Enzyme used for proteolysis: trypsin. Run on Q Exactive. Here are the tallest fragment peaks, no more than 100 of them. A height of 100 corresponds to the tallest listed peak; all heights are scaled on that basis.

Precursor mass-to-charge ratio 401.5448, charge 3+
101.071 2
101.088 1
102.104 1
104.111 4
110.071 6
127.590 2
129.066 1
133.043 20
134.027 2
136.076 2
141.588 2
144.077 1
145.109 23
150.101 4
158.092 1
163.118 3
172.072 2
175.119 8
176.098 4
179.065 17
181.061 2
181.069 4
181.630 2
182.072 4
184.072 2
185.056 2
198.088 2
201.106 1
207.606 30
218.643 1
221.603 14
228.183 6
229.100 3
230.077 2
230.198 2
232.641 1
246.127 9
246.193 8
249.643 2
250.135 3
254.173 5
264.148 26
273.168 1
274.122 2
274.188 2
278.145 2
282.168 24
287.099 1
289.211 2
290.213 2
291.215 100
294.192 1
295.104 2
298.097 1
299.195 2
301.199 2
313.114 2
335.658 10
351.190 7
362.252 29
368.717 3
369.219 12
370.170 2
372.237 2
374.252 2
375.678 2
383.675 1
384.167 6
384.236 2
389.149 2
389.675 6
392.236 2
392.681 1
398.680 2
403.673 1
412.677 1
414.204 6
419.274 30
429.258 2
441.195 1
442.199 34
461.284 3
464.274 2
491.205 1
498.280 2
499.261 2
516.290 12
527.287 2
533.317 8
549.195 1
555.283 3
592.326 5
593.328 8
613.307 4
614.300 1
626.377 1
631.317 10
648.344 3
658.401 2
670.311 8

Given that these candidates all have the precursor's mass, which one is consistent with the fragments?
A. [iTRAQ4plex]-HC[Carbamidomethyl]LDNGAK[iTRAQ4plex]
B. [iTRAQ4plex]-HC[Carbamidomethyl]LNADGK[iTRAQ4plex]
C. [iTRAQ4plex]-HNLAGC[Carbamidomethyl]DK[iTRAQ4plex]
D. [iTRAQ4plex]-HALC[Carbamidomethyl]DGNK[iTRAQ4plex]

The answer is A. In terms of matched b and y ions, the counts are 15 for A, 8 for B, 3 for C and 3 for D.

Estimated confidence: 99%
Annotation:
ion	m/z
GA-CO internal	101.071
imm H	110.071
GA internal	129.066
imm C(cam)	133.043
b1++	141.588
NG-CO internal	144.077
whole tag	145.109
NG internal	172.072
y2++	181.630
b2++	221.603
DN internal	230.077
C[Carbamidomethyl]L-CO internal	246.127
a1	254.173
C[Carbamidomethyl]L internal	274.122
y1-NH3	274.188
b3++	278.145
b1	282.168
DNG internal	287.099
y1	291.215
b4++	335.658
y2	362.252
b5-H2O++	383.675
b5-NH3++	384.167
C[Carbamidomethyl]LD internal	389.149
b5++	392.681
b6-NH3++	412.677
a2	414.204
y3	419.274
b2	442.199
y4-NH3	516.290
a3	527.287
y4	533.317
b3	555.283
y5-NH3	631.317
y5	648.344
b4	670.311